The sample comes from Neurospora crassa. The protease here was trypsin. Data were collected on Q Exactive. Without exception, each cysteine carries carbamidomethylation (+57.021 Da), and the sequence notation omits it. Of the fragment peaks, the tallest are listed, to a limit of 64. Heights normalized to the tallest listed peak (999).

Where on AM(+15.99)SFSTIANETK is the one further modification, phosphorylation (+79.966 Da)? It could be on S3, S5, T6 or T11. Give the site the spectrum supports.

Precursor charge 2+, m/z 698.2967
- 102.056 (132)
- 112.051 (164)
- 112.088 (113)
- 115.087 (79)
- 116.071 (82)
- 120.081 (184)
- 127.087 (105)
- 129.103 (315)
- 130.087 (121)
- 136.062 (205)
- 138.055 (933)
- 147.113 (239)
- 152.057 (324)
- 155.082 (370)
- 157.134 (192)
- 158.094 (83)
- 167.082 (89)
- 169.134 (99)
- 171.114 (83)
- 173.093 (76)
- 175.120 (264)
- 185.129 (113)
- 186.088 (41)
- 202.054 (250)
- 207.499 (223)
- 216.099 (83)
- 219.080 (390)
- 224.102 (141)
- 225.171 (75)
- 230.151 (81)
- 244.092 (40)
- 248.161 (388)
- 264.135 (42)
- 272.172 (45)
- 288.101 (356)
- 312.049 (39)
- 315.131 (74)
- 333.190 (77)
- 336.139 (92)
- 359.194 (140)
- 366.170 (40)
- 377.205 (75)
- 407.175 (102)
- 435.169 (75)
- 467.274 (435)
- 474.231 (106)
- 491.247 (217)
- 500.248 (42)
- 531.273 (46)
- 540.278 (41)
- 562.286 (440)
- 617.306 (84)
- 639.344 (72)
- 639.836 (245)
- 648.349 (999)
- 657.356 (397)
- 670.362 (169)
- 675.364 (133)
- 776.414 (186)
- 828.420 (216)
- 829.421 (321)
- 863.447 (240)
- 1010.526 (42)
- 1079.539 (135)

Result: site S3, AM(+15.99)S(+79.97)FSTIANETK. A fit to y8 at 863.447 and y9 at 1010.526 is obtained with S3 and not with S5. ion(s): y7 at 776.414, y8 at 863.447 and y9 at 1010.526 | fits: S3 | does not fit: T6. There is a fit between y2 at 248.161, y5 at 562.286 and y8 at 863.447 and S3, and none between y2 at 248.161, y5 at 562.286 and y8 at 863.447 and T11.

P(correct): 99%
Identified fragments: [(147.113, "y1"), (248.161, "y2"), (377.205, "y3"), (491.247, "y4"), (562.286, "y5"), (675.364, "y6"), (776.414, "y7"), (863.447, "y8"), (1010.526, "y9"), (219.080, "b2"), (129.103, "y1-H2O"), (130.087, "y1-NH3"), (230.151, "y2-H2O"), (359.194, "y3-H2O"), (657.356, "y6-H2O"), (1079.539, "y10-H3PO4"), (540.278, "y10-H3PO4^2+"), (155.082, "b2-CH4SO"), (288.101, "b3-H3PO4"), (435.169, "b4-H3PO4"), (315.131, "internal ANE"), (102.056, "E immonium"), (120.081, "F immonium")]